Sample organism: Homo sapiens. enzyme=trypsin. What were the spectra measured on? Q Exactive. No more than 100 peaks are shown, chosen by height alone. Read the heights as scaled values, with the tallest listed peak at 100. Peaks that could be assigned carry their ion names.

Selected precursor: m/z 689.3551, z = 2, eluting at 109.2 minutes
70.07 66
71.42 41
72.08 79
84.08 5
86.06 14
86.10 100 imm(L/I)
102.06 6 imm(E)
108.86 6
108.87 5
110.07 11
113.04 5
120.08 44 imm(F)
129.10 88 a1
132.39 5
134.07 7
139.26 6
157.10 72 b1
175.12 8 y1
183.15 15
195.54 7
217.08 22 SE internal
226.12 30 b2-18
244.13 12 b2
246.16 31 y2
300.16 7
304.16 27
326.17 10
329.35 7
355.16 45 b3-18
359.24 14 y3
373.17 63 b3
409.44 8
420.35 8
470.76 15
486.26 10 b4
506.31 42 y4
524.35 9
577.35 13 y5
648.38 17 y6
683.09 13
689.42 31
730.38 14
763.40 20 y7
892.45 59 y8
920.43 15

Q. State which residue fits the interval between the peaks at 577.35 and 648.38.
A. For a gap of 71.03, the match is alanine (A), with residue mass 71.04.

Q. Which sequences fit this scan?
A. [Carbamyl]-ISEIEDAAFLAR (very likely, 90%)

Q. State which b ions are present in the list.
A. b1, b2, b3 and b4.